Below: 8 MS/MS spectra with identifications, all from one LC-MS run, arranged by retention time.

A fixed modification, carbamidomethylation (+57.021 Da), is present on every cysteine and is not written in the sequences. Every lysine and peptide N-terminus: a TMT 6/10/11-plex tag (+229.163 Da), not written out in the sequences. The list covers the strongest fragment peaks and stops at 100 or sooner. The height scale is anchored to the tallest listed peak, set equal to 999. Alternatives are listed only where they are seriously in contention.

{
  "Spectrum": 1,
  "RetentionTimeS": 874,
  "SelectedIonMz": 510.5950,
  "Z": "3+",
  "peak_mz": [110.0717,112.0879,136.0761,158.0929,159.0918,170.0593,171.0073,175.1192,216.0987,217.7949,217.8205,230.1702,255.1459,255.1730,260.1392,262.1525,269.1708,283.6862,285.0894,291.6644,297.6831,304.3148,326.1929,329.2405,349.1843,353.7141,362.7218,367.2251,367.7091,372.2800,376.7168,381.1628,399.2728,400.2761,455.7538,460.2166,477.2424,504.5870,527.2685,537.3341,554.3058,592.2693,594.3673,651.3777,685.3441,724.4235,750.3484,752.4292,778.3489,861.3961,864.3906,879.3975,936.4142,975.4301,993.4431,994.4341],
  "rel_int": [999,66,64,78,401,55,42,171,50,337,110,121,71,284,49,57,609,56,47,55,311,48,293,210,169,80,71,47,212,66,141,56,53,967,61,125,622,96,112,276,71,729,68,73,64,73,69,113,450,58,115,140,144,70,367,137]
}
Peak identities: 175.12 y1+, 262.15 y2+, 349.18 y3+, 477.24 y4+, 592.27 y5+, 778.35 y6+, 879.40 y7+, 936.41 y8+, 993.44 y9+, 329.24 b1+, 400.28 b2+, 537.33 b3+, 269.17 b3++, 297.68 b4++, 651.38 b5+, 326.19 b5++, 752.43 b6+, 376.72 b6++, 527.27 b8++, 158.09 y1-NH3+, 460.22 y4-NH3+, 381.16 y6-NH3++, 861.40 y7-H2O+, 975.43 y9-H2O+, 367.71 b6-H2O++, 372.28 a2+, 504.59 p-H2O+++, 216.10 int(QS), 110.07 imm H, 112.09 imm R-NH3, 159.09 imm W, 230.17 cleaved tag
Sequence: VAHGGTWDQSSR
Chance of being right: 99%
Modifications: only the fixed ones
Molecular formula: C62[13C]4H101N20[15N]O21
Neutral mass: 1528.763 Da
Residues whose order the peaks leave open: none

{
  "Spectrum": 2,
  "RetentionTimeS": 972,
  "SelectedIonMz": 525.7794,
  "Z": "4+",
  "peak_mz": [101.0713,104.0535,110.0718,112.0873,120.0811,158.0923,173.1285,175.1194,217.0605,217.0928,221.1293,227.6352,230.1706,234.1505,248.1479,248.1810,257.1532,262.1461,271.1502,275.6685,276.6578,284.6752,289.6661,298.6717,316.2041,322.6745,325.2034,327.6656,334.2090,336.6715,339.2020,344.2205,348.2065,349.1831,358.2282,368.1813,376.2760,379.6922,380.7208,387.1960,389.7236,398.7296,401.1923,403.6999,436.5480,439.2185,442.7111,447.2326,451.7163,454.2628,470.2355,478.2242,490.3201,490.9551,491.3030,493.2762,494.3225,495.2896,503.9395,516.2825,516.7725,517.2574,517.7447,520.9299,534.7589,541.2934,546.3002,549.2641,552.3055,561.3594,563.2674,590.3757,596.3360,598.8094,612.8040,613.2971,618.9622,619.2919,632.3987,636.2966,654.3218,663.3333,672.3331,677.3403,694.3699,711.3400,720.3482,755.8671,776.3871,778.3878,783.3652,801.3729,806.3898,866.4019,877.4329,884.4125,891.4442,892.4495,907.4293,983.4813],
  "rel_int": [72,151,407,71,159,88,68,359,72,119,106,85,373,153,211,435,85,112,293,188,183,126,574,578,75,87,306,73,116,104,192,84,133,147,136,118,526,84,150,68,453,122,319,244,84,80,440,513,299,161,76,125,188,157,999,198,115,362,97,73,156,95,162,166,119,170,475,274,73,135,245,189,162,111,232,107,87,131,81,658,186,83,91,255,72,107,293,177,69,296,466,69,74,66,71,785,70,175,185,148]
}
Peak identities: 376.28 y1+, 491.30 y2+, 590.38 y3+, 470.24 b6++, 534.76 b7++, 563.27 b8++, 612.80 b9++, 663.33 b10++, 720.35 b11++, 755.87 b12++, 654.32 b10-H2O++, 711.34 b11-H2O++, 101.07 imm Q, 110.07 imm H, 230.17 cleaved tag
Sequence: YHQSGHEGVTNAVDK
Chance of being right: 99%
Modifications: only the fixed ones
Molecular formula: C85[13C]8H144N24[15N]2O29
Neutral mass: 2099.088 Da
Residues whose order the peaks leave open: Y1-H6

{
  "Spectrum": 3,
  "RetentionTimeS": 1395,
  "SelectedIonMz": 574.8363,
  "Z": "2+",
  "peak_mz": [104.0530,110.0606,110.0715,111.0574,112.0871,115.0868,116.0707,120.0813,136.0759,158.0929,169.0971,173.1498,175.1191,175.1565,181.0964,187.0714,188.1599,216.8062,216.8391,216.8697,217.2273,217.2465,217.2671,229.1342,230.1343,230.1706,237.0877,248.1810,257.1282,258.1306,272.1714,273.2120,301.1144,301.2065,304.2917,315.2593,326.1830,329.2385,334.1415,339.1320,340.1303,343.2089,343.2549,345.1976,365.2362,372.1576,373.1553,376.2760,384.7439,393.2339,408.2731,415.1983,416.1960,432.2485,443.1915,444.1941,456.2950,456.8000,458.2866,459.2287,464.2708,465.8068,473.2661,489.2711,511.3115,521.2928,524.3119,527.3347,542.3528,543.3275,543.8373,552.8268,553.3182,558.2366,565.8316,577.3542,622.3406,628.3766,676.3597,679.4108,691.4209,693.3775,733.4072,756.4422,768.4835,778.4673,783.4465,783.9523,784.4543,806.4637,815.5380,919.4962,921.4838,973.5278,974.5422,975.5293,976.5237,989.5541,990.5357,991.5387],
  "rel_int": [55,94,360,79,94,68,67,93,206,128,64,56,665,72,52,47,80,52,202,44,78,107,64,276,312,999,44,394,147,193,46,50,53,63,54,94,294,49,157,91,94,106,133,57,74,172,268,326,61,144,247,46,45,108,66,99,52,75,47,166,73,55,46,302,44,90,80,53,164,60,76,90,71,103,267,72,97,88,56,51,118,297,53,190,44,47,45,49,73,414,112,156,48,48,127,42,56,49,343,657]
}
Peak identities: 175.12 y1+, 343.21 y3+, 456.30 y4+, 527.33 y5+, 628.38 y6+, 756.44 y7+, 393.23 b1+, 521.29 b2+, 622.34 b3+, 693.38 b4+, 806.46 b5+, 974.54 b7+, 158.09 y1-NH3+, 326.18 y3-NH3+, 365.24 a1+, 778.47 a5+, 565.83 p-H2O++, 112.09 imm R-NH3, 136.08 imm Y, 230.17 cleaved tag
Sequence: YQTALPAR
Chance of being right: 99%
Modifications: only the fixed ones
Molecular formula: C49[13C]4H86N13[15N]O14
Neutral mass: 1147.658 Da
Residues whose order the peaks leave open: P6-A7

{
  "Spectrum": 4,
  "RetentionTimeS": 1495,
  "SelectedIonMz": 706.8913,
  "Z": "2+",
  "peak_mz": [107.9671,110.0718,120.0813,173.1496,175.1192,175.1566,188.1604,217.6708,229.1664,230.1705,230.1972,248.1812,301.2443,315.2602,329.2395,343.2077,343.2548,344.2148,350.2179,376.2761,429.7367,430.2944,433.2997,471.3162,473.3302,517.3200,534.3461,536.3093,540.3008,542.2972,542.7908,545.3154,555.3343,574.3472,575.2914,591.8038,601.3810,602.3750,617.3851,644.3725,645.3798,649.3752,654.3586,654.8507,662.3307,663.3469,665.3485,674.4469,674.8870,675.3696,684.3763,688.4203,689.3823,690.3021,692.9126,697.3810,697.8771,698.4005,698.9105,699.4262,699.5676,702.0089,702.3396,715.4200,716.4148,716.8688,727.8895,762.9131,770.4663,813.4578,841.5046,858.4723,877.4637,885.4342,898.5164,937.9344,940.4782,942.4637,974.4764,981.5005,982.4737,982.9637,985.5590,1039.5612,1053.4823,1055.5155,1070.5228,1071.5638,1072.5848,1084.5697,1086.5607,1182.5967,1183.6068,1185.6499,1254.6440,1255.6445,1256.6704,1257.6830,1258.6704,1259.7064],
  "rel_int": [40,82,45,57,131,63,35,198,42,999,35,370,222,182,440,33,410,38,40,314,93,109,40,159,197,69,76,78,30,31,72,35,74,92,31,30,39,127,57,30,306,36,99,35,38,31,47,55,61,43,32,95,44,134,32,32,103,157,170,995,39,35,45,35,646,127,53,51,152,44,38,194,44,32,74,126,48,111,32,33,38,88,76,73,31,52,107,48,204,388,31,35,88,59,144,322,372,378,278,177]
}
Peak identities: 376.28 y1+, 536.31 y2+, 665.35 y3+, 885.43 y5+, 942.46 y6+, 1070.52 y7+, 343.25 b1+, 471.32 b2+, 877.46 b6+, 1053.48 y7-NH3+, 315.26 a1+, 697.88 p-H2O++, 230.17 cleaved tag
Sequence: LQGGYECK
Chance of being right: 90%
Modifications: only the fixed ones
Molecular formula: C56[13C]8H103N13[15N]2O18S
Neutral mass: 1411.768 Da
Residues whose order the peaks leave open: G4-Y5

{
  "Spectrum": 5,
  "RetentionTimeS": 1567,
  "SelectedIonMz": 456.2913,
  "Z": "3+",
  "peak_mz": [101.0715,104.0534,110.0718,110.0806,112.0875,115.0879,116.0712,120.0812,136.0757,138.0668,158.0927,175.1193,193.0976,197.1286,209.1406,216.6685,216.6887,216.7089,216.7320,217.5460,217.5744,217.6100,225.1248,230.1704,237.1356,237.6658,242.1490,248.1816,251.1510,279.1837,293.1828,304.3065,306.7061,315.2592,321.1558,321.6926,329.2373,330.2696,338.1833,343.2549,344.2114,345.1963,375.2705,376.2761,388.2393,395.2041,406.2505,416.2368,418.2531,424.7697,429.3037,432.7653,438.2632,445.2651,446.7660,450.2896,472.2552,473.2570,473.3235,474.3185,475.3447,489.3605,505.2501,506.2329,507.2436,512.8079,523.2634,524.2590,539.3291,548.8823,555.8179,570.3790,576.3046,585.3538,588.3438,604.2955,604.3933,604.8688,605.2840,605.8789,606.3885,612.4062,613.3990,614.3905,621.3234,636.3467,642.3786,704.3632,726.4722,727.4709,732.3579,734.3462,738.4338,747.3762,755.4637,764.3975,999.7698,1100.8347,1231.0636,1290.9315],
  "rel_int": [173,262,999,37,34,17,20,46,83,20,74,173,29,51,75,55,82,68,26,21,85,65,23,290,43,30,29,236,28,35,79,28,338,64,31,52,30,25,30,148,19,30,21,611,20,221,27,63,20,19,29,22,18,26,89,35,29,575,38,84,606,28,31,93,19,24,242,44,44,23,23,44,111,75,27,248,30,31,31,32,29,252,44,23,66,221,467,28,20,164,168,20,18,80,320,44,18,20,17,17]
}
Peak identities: 376.28 y1+, 475.34 y2+, 612.41 y3+, 306.71 y3++, 512.81 y7++, 343.25 b1+, 585.35 b3+, 642.38 b4+, 755.46 b5+, 446.77 b6++, 738.43 b5-NH3+, 315.26 a1+, 429.30 a2+, 727.47 a5+, 450.29 p-H2O+++, 209.14 int(HV-CO), 237.14 int(HV), 251.15 int(IH), 101.07 imm Q, 110.07 imm H, 230.17 cleaved tag
Sequence: LNQGIHVK
Chance of being right: 99%
Modifications: only the fixed ones
Molecular formula: C56[13C]8H109N15[15N]2O15
Neutral mass: 1365.852 Da
Residues whose order the peaks leave open: N2-Q3
Probable second peptide in the scan: DAGMQLQGYR/3 at m/z 456.57, with 175.12 y1+, 338.18 y2+, 395.20 y3+, 416.24 b2+, 473.26 b3+, 523.26 y4+, 604.30 b4+, 636.35 y5+, 732.36 b5+

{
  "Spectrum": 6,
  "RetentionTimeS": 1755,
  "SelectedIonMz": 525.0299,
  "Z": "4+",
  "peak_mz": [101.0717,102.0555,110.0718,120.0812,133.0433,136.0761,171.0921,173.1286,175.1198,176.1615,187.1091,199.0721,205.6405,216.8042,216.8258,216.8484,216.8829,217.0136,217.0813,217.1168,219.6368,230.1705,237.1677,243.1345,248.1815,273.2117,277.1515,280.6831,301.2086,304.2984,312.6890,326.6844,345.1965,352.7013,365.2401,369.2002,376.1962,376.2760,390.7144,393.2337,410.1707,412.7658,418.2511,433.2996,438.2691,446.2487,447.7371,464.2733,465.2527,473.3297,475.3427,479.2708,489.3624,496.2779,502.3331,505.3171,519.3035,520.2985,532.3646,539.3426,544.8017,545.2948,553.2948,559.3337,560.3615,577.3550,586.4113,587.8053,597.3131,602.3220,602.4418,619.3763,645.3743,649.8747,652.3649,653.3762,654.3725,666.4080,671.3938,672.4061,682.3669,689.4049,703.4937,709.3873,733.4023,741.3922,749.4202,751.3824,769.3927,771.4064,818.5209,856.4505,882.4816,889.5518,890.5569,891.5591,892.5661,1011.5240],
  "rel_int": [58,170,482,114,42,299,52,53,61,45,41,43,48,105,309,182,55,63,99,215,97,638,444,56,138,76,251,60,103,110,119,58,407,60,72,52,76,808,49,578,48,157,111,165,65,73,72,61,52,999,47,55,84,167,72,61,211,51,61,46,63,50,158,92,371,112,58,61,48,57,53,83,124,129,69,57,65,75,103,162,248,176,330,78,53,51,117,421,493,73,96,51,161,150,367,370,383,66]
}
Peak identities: 376.28 y1+, 709.39 y4+, 856.45 y5+, 602.32 y8++, 301.21 b1+, 438.27 b2+, 219.64 b2++, 553.29 b3+, 277.15 b3++, 652.36 b4+, 326.68 b4++, 390.71 b5++, 447.74 b6++, 544.80 y7-H2O++, 273.21 a1+, 101.07 imm Q, 102.06 imm E, 110.07 imm H, 120.08 imm F, 230.17 cleaved tag
Sequence: AHDVQNPLHFGEM[+15.9949]K
Chance of being right: 98%
Modifications: oxidation on M13
Molecular formula: C87[13C]8H147N23[15N]2O26S
Neutral mass: 2096.090 Da
Residues whose order the peaks leave open: P7-H9, G11-M13
Probable second peptide in the scan: STTYSLESPK/3 at m/z 524.30, with 418.25 b2+, 473.33 y2+, 519.30 b3+, 560.36 y3+, 682.37 b4+, 689.40 y4+, 769.39 b5+, 882.48 b6+, 1011.52 b7+

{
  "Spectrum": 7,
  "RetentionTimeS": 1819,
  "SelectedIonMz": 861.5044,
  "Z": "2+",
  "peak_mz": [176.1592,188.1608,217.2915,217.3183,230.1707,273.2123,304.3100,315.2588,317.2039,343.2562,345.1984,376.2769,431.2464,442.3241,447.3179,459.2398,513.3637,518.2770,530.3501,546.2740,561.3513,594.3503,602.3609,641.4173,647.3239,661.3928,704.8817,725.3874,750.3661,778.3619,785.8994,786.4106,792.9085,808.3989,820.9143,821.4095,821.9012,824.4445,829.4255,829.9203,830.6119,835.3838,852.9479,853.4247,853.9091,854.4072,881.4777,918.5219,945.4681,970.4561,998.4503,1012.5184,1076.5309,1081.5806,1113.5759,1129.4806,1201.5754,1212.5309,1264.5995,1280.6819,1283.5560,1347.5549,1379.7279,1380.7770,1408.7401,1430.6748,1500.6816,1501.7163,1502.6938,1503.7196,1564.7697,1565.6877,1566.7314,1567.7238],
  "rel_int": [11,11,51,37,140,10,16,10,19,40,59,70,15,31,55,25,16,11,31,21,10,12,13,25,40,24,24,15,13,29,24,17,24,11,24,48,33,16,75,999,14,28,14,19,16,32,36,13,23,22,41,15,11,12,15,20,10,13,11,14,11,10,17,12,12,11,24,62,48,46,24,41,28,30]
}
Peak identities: 376.28 y1+, 447.32 y2+, 561.35 y3+, 918.52 y6+, 1081.58 y7+, 1280.68 y9+, 1379.73 y10+, 343.26 b1+, 442.32 b2+, 513.36 b3+, 641.42 b4+, 315.26 a1+, 230.17 cleaved tag
Sequence: IVAQYTQQNAK
Chance of being right: 90%
Modifications: only the fixed ones
Molecular formula: C71[13C]8H130N18[15N]2O22
Neutral mass: 1720.994 Da
Residues whose order the peaks leave open: T6-Q8
Probable second peptide in the scan: DNSTM[+15.9949]GYMMAK/2 at m/z 861.92, with 459.24 b2+, 546.27 b3+, 647.32 b4+, 1264.60 y9+, 1347.55 b10+

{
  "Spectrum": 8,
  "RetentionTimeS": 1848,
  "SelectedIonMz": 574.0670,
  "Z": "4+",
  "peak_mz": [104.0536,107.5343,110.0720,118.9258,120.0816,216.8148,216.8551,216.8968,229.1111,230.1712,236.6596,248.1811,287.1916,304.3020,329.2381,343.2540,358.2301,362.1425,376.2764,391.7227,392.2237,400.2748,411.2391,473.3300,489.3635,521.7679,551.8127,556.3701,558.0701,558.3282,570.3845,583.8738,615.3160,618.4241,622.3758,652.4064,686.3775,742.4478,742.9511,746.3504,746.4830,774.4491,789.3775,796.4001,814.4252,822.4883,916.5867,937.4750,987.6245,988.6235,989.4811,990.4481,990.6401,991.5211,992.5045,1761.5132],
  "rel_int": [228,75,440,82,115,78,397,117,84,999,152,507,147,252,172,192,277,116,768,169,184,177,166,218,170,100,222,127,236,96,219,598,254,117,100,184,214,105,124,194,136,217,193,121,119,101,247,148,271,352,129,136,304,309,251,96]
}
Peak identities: 376.28 y1+, 489.36 y2+, 583.87 y8++, 652.41 y9++, 774.45 y11++, 358.23 b1+, 615.32 b3+, 746.35 b4+, 990.45 b6+, 742.45 y11-CH4SO++, 558.07 p-CH4SO++++, 104.05 imm M, 110.07 imm H, 230.17 cleaved tag, 742.95 y11-CH4SO++ M+1
Sequence: QPCMPM[+15.9949]HPDRPLVIK
Chance of being right: 98%
Modifications: oxidation on M6
Molecular formula: C95[13C]8H171N25[15N]2O25S3
Neutral mass: 2292.239 Da
Residues whose order the peaks leave open: P2-C3, P5-M6, P8-V13

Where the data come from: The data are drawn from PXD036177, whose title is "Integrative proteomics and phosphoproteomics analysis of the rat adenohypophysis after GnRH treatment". The sample under study is from Rattus norvegicus. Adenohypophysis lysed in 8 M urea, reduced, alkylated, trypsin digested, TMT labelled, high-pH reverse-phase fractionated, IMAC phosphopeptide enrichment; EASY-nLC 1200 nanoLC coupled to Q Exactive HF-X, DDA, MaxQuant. Sample details: material: adenohypophysis; multiplexed conditions: negative control and GnRH (gonadorelin) treated. Digestion enzyme: trypsin. The technique used to fragment the peptides was HCD.